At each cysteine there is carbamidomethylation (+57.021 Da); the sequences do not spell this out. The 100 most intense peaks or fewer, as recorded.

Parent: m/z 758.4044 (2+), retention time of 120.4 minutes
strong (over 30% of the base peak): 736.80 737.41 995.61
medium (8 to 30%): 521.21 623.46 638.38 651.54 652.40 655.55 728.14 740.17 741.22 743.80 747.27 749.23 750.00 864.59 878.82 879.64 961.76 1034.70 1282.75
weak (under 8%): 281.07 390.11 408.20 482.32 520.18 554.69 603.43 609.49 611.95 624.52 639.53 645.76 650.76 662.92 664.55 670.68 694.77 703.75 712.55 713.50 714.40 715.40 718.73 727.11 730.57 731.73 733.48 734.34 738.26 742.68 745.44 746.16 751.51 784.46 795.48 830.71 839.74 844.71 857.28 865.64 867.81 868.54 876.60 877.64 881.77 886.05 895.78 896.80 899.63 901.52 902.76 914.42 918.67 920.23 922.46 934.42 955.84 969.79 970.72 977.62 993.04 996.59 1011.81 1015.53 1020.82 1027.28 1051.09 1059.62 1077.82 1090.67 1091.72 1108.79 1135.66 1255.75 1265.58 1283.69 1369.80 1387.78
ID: [+43.0058]-YSNLMILRTFSK
Confidence: 0.90
Other candidates: none found
Modified residues: carbamylation on the N-terminus
Calculated mass: 1514.7915 Da
Precursor error: +1.8 ppm
Matched intensity: 36%
Backbone bonds with an ion: 10 of 11
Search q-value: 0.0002
Precursor neutral mass: 1514.794 Da
Marked peaks: 482.32 y4, 638.38 y5, 751.51 y6, 864.59 y7, 995.61 y8, 1108.79 y9, 655.55 y11^2+, 408.20 b3, 521.21 b4, 652.40 b5, 1034.70 b8, 1135.66 b9, 1282.75 b10, 1369.80 b11, 733.48 y6-H2O, 977.62 y8-H2O, 1090.67 y9-H2O, 1091.72 y9-NH3, 737.41 a6, 749.23 p-H2O^2+, 639.53 y5 isotope, 865.64 y7 isotope, 996.59 y8 isotope, 1283.69 b10 isotope

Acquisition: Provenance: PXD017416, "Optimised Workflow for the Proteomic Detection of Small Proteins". Material from Bacillus subtilis subsp. subtilis str. 168 was analysed. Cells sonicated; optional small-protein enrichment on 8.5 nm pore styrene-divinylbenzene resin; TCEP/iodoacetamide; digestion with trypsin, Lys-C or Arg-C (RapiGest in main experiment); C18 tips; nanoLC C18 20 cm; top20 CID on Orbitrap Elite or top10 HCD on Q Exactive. Recorded for this sample: strain: 168 trp+; material: cells; extract: Lys-C digest; method: LTQ Orbitrap Elite, CID. The protease here was trypsin. Fragmentation used: CID. MS2 resolution: low (0.5 m/z tolerance).